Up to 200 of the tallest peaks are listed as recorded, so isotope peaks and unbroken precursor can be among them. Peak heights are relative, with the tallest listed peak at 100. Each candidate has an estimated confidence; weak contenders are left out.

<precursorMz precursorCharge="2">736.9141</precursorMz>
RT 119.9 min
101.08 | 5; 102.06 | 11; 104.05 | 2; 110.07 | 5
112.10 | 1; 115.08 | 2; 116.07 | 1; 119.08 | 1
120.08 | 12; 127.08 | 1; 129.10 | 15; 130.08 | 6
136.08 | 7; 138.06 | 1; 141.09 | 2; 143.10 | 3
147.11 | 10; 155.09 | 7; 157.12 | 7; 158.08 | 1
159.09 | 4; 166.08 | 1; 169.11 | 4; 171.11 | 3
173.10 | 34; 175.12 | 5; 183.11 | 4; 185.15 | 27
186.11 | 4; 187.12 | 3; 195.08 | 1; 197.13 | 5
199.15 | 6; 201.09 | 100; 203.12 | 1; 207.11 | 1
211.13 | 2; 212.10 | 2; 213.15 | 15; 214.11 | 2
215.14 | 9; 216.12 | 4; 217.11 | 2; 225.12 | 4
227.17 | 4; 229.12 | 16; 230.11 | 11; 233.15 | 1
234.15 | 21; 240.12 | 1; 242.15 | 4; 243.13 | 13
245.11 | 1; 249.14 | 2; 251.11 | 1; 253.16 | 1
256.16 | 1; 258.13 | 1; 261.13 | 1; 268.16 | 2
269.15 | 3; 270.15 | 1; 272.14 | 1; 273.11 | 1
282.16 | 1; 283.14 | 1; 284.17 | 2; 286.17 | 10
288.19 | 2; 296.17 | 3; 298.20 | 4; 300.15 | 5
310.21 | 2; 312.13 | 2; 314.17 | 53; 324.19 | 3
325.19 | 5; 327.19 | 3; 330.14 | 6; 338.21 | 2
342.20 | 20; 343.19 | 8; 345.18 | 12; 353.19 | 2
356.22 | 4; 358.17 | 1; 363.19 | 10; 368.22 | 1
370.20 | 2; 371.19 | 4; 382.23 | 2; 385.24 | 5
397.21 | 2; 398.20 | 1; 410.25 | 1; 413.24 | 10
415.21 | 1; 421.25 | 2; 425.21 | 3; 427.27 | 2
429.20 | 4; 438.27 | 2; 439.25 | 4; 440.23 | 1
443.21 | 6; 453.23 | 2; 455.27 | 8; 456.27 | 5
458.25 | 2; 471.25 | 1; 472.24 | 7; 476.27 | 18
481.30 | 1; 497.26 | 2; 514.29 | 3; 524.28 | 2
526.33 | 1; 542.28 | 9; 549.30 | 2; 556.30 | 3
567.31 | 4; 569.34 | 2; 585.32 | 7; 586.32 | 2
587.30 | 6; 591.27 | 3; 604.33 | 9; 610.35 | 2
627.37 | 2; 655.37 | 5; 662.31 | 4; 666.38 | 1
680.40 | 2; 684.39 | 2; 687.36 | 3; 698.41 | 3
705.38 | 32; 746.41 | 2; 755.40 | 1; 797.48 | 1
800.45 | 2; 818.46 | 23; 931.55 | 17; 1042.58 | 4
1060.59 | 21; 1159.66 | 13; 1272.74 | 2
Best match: AEIVELITQLESK
Reliability: very high, 99%
Next best: -
Mods: none; Chemical formula: C65H113N15O23; Precursor mass error: +0.2 ppm; Explained intensity: 44%; Cleavages seen: 11 of 12; Measured neutral mass: 1471.814 Da; Residues whose order the peaks leave open: A1-E2
What each peak is: imm E 102.06, y(1) 147.11, internal IT-H2O 197.13, internal TQ-H2O 212.10, internal IT 215.14, internal VE 229.12, internal TQ 230.11, y(2) 234.15, internal QL 242.15, internal EI 243.13, b(3) 314.17, internal EIV-H2O 324.19, internal ELI-H2O 338.21, internal EIV 342.20, y(3)-H2O 345.18, internal QLE-H2O 353.19, internal ELI 356.22, y(3) 363.19, internal QLE 371.19, b(4) 413.24, internal TQLE 472.24, y(4) 476.27, b(5) 542.28, y(5)-NH3 587.30, y(5) 604.33, a(6) 627.37, b(6) 655.37, y(6)-H2O 687.36, y(6) 705.38, y(7)-H2O 800.45, y(7) 818.46, y(8) 931.55, y(9)-H2O 1042.58, y(9) 1060.59, y(10) 1159.66, y(11) 1272.74

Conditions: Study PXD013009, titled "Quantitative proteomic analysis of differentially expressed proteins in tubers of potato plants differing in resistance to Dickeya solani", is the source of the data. This sample is of Solanum tuberosum origin. Sample conditions: material: tuber tissue. Digestion: trypsin. The data come from Q Exactive.